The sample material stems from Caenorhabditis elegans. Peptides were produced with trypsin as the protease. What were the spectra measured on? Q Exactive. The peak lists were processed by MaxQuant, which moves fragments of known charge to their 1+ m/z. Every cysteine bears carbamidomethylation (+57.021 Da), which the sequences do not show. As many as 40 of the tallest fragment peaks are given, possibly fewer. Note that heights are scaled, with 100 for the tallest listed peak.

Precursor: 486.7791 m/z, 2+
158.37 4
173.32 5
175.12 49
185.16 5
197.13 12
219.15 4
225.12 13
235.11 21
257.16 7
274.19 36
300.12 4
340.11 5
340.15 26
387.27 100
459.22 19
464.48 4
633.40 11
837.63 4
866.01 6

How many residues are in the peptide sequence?
8 residues.

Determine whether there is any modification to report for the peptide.
Yes - cyclisation to pyroglutamate on the N-terminus.

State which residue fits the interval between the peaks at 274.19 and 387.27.
The interval measures 113.08 and matches leucine or isoleucine (L/I), residue mass 113.08.

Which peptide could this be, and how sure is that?
(pyro)-QLDFVIVR, high

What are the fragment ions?
m/z 175.12: y1
m/z 197.13: a2
m/z 225.12: b2
m/z 257.16: y2-NH3
m/z 274.19: y2
m/z 340.15: b3
m/z 387.27: y3
m/z 633.40: y5

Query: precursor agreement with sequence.
-0.4 ppm, based on a calculated m/z of 486.7793.

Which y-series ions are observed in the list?
y1, y2, y3 and y5.

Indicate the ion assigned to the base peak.
For m/z 387.27, the assignment is y3: the last 3 residues (IVR), charge 1+.